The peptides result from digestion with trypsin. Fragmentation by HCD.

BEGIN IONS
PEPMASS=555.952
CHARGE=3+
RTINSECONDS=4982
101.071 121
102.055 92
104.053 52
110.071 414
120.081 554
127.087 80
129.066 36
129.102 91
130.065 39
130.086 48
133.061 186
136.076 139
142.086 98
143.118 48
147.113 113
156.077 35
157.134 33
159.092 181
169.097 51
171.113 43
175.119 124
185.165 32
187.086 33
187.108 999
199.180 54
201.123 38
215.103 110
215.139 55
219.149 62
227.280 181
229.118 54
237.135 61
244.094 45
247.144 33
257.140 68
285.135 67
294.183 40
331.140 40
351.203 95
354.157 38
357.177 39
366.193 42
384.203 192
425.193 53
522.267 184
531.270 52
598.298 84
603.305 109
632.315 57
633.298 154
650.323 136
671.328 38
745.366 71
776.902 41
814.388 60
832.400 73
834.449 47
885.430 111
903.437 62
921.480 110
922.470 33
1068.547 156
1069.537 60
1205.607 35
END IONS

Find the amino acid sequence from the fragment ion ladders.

Precursor m/z 555.952, charge 3+, neutral mass 1664.834 Da.

y series, read from the C-terminus, beginning at water plus a proton (19.018):
y1 147.113: +128.095 = K
y2 294.183: +147.070 = F
y3 351.203: +57.020 = G
y5 522.267: +171.064 = a mass that would fit G + N
y6 650.323: +128.056 = Q
y8 834.449: +184.126 = a mass that would fit A + L/I
y9 921.480: +87.031 = S
y10 1068.547: +147.067 = F
y11 1205.607: +137.060 = H
What is left from the last y ion to MH+: 460.23 = an unassigned stretch

b-ion ladder, read starting at the N-terminus, from a single proton (1.007):
b2 215.103: +214.096 = a mass that would fit D + V
b 598.298: +383.195 = an unassigned stretch
b 745.366: +147.068 = F
b 832.400: +87.034 = S
b 903.437: +71.037 = A

Between the cleavages of b 215.103 and y 1205.607, by the precursor mass: 246.14 = a mass that would fit F + V
Between the cleavages of b 903.437 and y 650.323, by the precursor mass: 113.09 = L/I

These steps get as far as <214.096><246.14>HFSALQ<171.064>GFK, leaving the gaps open. L is written for L/I.

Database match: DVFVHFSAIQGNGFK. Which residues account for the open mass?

Gap 214.096 -> DV (214.095)
Gap 246.14 -> FV (246.137)
Gap 171.064 -> GN (171.064)
Total: 1664.831 Da calculated, 1664.834 Da from the precursor.

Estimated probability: 99%
Peaks accounted for: y1 (147.113); y2 (294.183); y3 (351.203); y5 (522.267); y6 (650.323); y8 (834.449); y9 (921.480); y10 (1068.547); y11 (1205.607); y11^2+ (603.305); b2 (215.103); b5 (598.298); b6 (745.366); b7 (832.400); b8 (903.437); y1-18 (129.102); y1-17 (130.086); y6-17 (633.298); b7-18 (814.388); b8-18 (885.430); a2 (187.108); int(VF-28) (219.149); int(VH) (237.135); int(VF) (247.144); int(HF-28) (257.140); int(HF) (285.135); int(FVH) (384.203); int(FVHF) (531.270); imm. Q (101.071); imm. H (110.071); imm. F (120.081)